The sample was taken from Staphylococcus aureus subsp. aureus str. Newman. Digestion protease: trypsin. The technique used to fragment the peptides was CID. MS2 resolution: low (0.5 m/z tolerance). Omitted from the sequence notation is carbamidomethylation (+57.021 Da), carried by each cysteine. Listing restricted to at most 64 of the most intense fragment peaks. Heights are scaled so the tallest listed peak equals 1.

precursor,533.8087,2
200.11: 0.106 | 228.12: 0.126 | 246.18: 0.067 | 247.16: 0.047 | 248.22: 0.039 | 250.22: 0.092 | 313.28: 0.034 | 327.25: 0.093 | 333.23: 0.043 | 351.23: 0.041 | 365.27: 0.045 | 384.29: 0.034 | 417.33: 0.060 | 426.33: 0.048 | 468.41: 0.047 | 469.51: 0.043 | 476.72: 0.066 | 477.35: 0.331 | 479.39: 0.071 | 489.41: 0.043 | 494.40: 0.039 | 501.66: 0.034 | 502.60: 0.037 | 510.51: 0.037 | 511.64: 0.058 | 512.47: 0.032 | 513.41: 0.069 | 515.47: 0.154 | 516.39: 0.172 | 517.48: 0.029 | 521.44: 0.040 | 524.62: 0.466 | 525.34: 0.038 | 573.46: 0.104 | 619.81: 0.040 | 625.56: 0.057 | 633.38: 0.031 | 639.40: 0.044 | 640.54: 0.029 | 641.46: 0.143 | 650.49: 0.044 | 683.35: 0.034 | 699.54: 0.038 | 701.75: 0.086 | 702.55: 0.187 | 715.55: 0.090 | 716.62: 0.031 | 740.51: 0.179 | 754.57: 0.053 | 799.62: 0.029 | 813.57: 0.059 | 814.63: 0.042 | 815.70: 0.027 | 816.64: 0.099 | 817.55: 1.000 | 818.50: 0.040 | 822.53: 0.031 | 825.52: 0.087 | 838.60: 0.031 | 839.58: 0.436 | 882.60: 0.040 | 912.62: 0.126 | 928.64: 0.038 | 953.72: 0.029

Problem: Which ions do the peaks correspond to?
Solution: 417.33 = y3 +YVK[+8.0142], 516.39 = y4 +V, 573.46 = y5 +G, 702.55 = y6 +E, 817.55 = y7 +D, 953.72 = y8 +K[+8.0142], 250.22 = b2 +LK[+8.0142], 365.27 = b3 +D, 494.40 = b4 +E, 650.49 = b6 +GV, 813.57 = b7 +Y, 912.62 = b8 +V, 633.38 = b6-NH3, 477.35 = y8++ or b4-NH3, 524.62 = prec-H2O++, 517.48 = y4 M+1, 818.50 = y7 M+1

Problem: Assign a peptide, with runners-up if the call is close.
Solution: LK[+8.0142]DEGVYVK[+8.0142]
Match confidence: 99%